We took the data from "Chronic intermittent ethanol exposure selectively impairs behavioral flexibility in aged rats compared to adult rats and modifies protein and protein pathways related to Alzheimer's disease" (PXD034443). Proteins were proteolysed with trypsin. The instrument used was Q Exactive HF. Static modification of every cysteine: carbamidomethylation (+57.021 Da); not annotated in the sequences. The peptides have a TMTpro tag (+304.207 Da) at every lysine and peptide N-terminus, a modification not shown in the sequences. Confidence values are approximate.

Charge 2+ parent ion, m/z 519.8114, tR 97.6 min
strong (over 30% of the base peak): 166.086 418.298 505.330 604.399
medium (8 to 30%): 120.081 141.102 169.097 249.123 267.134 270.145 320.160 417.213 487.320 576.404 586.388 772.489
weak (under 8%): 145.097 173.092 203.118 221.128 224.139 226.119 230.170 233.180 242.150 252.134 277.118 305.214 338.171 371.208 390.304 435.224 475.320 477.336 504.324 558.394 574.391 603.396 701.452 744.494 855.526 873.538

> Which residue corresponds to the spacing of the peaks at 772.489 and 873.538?
Difference 101.049, in line with threonine (T) (residue mass 101.048).

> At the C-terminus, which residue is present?
Phenylalanine (F).

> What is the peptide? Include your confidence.
LSVPATF [very high]

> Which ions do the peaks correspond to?
b3: 604.399
b2: 505.330
y1: 166.086
b1: 418.298
a3: 576.404
b3-H2O: 586.388
y2: 267.134
F immonium: 120.081
internal PA: 169.097
b5: 772.489
b2-H2O: 487.320
internal PAT: 270.145
internal PA-CO: 141.102
y3-H2O: 320.160
y4-H2O: 417.213
y2-H2O: 249.123
a5: 744.494
a1: 390.304
internal AT: 173.092
intact tag: 305.214
a2: 477.336
b4: 701.452
internal PAT-H2O: 252.134
y4: 435.224
b6: 873.538
b6-H2O: 855.526
internal AT-CO: 145.097
y3: 338.171

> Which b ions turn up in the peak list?
b1, b2, b3, b4, b5 and b6.

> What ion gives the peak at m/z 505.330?
m/z 505.330 is labelled b2, which refers to the first 2 residues (LS), charge 1+.

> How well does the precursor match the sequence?
The error is +0.1 ppm, given a calculated m/z of 519.8114.

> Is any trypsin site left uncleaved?
No.